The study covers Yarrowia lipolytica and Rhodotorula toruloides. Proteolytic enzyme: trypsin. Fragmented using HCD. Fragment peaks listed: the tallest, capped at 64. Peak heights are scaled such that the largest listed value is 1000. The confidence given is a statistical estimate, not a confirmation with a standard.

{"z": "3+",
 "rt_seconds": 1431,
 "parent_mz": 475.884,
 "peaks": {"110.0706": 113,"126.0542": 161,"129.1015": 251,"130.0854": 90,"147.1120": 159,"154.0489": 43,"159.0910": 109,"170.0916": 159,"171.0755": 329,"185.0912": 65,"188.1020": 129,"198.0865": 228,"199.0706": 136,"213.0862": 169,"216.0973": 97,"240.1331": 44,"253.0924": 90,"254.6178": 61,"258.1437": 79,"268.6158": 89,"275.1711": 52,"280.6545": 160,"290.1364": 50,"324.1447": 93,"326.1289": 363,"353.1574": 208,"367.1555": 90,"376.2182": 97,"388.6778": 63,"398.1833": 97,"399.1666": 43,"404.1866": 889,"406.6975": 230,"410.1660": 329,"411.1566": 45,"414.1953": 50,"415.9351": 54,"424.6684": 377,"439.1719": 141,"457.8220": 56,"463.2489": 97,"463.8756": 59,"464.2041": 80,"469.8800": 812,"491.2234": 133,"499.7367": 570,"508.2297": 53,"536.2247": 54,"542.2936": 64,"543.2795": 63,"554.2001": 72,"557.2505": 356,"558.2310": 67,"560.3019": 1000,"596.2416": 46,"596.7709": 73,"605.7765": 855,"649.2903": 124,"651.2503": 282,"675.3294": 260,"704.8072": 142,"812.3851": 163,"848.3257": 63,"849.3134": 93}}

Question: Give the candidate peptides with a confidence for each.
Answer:
1. QSPDWHDPSTQK 0.99

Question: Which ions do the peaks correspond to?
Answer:
mz,ion
560.3019,y5
404.1866,y10^3
605.7765,y10^2
469.8800,precursor-H2O^3
499.7367,y8^2
424.6684,b7-H2O^2
557.2505,y9^2
410.1660,b4-H2O
651.2503,int. PDWHD
675.3294,y6
129.1015,y1-H2O
406.6975,y7^2
198.0865,b2-H2O
213.0862,int. PD
812.3851,y7
280.6545,y5^2
147.1120,y1
439.1719,int. DWH
199.0706,b2-NH3
491.2234,y8-NH3^2
188.1020,a2
649.2903,y11^2
110.0706,imm H
159.0910,imm W
398.1833,y7-NH3^2
376.2182,y3
216.0973,b2
463.2489,y4
324.1447,int. WH
849.3134,b7-NH3
367.1555,b6-H2O^2
253.0924,int. HD
130.0854,y1-NH3
258.1437,y2-NH3
596.7709,y10-H2O^2
554.2001,int. DWHD
185.0912,int. SP
542.2936,y5-H2O
543.2795,y5-NH3
848.3257,b7-H2O
536.2247,int. PDWH
275.1711,y2
414.1953,int. PSTQ
596.2416,b5-H2O
399.1666,int. PDW